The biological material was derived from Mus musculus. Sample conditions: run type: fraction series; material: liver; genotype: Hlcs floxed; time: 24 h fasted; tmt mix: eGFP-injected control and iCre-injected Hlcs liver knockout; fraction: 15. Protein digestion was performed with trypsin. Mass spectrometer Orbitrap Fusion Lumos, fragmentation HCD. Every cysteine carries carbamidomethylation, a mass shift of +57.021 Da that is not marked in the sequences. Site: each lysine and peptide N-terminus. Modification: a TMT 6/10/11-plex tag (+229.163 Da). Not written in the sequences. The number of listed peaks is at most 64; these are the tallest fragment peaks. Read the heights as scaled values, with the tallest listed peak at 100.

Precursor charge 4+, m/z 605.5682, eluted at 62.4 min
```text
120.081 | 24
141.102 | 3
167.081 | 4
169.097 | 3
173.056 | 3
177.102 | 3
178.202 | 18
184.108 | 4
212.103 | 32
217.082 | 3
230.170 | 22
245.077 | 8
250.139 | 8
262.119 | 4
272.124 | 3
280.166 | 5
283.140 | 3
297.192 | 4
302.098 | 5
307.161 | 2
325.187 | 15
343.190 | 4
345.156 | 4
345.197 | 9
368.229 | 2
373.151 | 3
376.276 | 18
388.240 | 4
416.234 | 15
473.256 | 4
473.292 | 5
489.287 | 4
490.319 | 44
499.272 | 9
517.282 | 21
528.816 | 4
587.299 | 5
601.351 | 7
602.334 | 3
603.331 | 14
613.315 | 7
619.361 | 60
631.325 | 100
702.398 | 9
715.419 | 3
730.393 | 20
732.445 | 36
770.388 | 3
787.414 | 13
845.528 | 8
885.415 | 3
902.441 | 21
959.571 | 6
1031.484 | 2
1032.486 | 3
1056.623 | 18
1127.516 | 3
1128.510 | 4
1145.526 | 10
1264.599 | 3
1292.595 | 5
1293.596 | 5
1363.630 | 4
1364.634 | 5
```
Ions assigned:
- y1 +K, 376.276
- y2 +N, 490.319
- y3 +E, 619.361
- y4 +L, 732.445
- y5 +I, 845.528
- y6 +N, 959.571
- y7 +P, 1056.623
- y7(2+), 528.816
- b1 +D, 345.197
- b2 +A, 416.234
- b3 +T, 517.282
- b4 +N, 631.325
- b5 +V, 730.393
- b6 +G, 787.414
- b7 +D, 902.441
- b8 +E, 1031.484
- b10 +GG, 1145.526
- b11 +F, 1292.595
- b12 +A, 1363.630
- y2-NH3, 473.292
- y3-H2O, 601.351
- y3-NH3, 602.334
- y4-NH3, 715.419
- b3-H2O, 499.272
- b4-H2O, 613.315
- b6-NH3, 770.388
- b7-NH3, 885.415
- b10-H2O, 1127.516
- b10-NH3, 1128.510
- a2, 388.240
- a3, 489.287
- a4, 603.331
- a5, 702.398
- a11, 1264.599
- int(AP-CO), 141.102
- int(AP), 169.097
- int(GD), 173.056
- int(PN-CO), 184.108
- int(PN), 212.103
- int(DE-CO), 217.082
- int(DE), 245.077
- int(GGF), 262.119
- int(VGD), 272.124
- int(APN), 283.140
- int(GDE), 302.098
- int(PNI), 325.187
- immonium F, 120.081
- whole tag, 230.170
- b8 M+1, 1032.486
- b11 M+1, 1293.596
- b12 M+1, 1364.634
Proposed peptide: DATNVGDEGGFAPNILENK - high
Mods: only the fixed ones
Theoretical neutral mass: 2418.2433 Da
Error: +0.2 ppm
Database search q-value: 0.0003
Source protein: Alpha-enolase (Eno1, P17182)
Position in protein: 203-221
Residues the ladder does not order: none